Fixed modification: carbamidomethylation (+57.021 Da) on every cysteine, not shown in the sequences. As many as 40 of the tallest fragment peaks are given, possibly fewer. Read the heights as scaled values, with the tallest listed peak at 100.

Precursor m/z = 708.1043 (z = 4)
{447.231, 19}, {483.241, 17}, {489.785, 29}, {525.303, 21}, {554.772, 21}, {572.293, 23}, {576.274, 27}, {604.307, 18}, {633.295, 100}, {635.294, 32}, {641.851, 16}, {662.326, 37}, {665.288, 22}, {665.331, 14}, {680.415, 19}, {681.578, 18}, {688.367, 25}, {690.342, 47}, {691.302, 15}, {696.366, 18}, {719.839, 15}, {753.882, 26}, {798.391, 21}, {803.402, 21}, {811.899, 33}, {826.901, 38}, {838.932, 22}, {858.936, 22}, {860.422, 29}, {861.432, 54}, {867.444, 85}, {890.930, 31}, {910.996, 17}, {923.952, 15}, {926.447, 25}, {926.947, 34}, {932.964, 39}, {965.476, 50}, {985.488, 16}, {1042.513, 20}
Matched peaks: y4 (447.231); y5 +E (576.274); y6 +G (633.295); y8 +GI (803.402); y9 +G (860.422); y11++ +FT (554.772); y12++ +V (604.307); y14++ +AL (696.366); y15++ +D (753.882); y17++ +GL (838.932); y18++ +G (867.444); y19++ +M (932.964); y27++++ (690.342); b9 (965.476); y18-NH3++ (858.936); y19-H2O++ (923.952); b7-H2O (688.367)
Candidate sequences:
1. ATIGSYIMQMGGLDALVFTGGIGENSAR (good)
Theoretical neutral mass: 2828.3837 Da | Matched intensity: 51% | Bonds covered: 13 of 27 | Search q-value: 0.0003 | Order not shown by the fragments: T2-Q9, G12-L13, A15-L16, F18-T19, G21-I22, N25-R28

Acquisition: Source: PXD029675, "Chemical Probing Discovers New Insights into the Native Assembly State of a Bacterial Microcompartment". The sample was obtained from Salmonella enterica subsp. enterica serovar Typhimurium str. LT2. Conditions of this sample: strain: LT2; treatment: DSSO cross-linker. Protease used: trypsin. MS instrument: Orbitrap Fusion Lumos | fragmentation: CID.